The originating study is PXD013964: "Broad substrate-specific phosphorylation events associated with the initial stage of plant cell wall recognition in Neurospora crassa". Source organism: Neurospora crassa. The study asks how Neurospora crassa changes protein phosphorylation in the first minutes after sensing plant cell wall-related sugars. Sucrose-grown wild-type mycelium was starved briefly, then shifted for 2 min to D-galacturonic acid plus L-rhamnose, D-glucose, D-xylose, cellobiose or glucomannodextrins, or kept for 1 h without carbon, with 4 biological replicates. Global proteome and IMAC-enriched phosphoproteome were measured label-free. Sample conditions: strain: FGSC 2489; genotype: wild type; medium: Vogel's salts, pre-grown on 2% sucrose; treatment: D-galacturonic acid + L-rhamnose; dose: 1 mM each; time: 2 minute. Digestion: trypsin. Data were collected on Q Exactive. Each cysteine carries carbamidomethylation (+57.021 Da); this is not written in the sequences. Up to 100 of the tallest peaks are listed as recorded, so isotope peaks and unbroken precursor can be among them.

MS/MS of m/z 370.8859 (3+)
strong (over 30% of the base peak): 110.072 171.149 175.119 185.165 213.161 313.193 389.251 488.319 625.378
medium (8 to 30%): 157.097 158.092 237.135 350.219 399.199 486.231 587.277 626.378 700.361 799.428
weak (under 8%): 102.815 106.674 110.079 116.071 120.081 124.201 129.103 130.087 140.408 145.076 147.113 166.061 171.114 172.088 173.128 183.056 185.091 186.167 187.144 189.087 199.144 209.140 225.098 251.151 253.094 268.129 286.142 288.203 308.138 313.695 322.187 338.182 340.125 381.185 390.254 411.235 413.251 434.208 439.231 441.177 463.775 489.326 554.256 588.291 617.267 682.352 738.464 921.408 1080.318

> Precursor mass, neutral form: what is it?
First m/z − 1.00728, then × 3: 1109.636 Da.

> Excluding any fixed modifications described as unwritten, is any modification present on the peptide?
No.

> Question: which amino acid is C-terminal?
Lysine, i.e. K.

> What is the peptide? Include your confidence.
VLVVLTSHDK (confidence 0.90)

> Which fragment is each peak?
147.113 y1 | 399.199 y3 | 486.231 y4 | 587.277 y5 | 700.361 y6 | 799.428 y7 | 213.161 b2 | 129.103 y1-H2O | 130.087 y1-NH3 | 381.185 y3-H2O | 682.352 y6-H2O | 185.165 a2 | 340.125 internal-SHD | 439.231 internal-LTSH | 110.072 H immonium | 186.167 a2 isotope

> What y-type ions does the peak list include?
y1, y3, y4, y5, y6 and y7.

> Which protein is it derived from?
D-lactate dehydratase (NCU06603, Q7S9R2), residues 6 to 15.

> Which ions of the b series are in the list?
b2.